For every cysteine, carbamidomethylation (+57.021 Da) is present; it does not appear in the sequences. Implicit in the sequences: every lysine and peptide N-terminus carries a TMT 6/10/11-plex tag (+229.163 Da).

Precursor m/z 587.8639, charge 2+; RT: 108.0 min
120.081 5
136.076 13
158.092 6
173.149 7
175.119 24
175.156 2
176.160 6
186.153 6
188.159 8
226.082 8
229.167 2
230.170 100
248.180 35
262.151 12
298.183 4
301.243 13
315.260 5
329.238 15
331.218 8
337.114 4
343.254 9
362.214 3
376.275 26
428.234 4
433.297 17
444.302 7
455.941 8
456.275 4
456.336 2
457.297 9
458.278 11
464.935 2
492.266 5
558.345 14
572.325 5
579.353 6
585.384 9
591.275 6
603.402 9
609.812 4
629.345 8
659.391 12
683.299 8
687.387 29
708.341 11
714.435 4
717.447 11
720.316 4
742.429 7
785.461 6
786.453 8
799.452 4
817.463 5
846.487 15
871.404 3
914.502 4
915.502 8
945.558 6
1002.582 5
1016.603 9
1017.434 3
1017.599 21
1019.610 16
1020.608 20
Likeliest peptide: VENGLGK
Certainty: 99%
Molecular formula: C46[13C]8H93N11[15N]2O15 | Precursor mass error: +0.8 ppm | Share of listed intensity explained: 37% | Cleavages seen: 6 of 6 | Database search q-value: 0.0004 | Source protein: Tyrosine-protein kinase BAZ1B (BAZ1B, Q9UIG0)
Annotation:
230.17	whole tag
301.24	a1
329.24	b1
376.28	y1
433.30	y2
458.28	b2
572.33	b3
579.35	p-NH3++
603.40	y4
629.35	b4
714.44	a5
717.45	y5
742.43	b5
799.45	b6
846.49	y6
Probably co-isolated: IIEAEESR (2+, m/z 588.33): y1 175.12, y2 262.15, b2 456.34, b3 585.38, y5 591.28, y6 720.32, b5 785.46, b6 914.50

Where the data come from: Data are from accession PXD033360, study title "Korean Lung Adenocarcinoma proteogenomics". This sample is of Homo sapiens origin. The sample: material: lung tissue; clinical group: never-smoker lung adenocarcinoma without EGFR or ALK alteration; extract: tryptic peptides, high-pH reversed-phase fraction, global proteome; fraction: 20. Protein cleavage by trypsin. The spectra come from Q Exactive, and fragmentation was by HCD.